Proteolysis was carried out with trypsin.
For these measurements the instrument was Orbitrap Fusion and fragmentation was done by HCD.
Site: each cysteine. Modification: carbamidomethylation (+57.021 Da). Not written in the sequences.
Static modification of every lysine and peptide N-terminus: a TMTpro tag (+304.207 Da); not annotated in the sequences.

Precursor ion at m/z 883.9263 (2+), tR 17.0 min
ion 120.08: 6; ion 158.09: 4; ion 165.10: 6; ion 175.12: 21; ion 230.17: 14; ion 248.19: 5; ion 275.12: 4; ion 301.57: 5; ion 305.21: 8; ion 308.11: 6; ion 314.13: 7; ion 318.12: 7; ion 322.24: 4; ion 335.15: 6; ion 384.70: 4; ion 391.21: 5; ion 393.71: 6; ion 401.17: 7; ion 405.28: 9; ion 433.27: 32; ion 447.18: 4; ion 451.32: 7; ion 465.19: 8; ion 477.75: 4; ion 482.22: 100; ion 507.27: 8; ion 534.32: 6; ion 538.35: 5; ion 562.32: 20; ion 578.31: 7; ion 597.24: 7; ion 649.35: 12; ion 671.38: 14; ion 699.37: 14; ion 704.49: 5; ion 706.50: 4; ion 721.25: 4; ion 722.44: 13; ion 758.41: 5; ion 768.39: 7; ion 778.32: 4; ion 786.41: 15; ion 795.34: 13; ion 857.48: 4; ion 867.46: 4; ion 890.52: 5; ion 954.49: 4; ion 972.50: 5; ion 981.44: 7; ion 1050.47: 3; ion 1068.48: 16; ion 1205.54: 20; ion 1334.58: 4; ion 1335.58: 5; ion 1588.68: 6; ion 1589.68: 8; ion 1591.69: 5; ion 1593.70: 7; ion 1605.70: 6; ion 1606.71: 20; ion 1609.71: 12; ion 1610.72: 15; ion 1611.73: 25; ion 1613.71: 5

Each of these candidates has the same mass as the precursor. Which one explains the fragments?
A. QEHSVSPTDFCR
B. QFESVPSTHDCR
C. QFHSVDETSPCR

Candidate A.

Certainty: 99%
Explained peaks: y1 = 175.12; y2 = 335.15; y3 = 482.22; y4 = 597.24; y6 = 795.34; y8 = 981.44; y9 = 1068.48; y10 = 1205.54; y11 = 1334.58; b1 = 433.27; b2 = 562.32; b3 = 699.37; b4 = 786.41; b6 = 972.50; y1-NH3 = 158.09; y2-NH3 = 318.12; y3-NH3 = 465.19; y6-NH3 = 778.32; y9-H2O = 1050.47; b4-H2O = 768.39; b5-H2O = 867.46; b6-H2O = 954.49; b6-H2O++ = 477.75; a1 = 405.28; a2 = 534.32; a3 = 671.38; a4 = 758.41; internal-FC = 308.11; internal-PTD = 314.13; internal-SPTD = 401.17; imm. F = 120.08; whole tag = 305.21; y11 isotope = 1335.58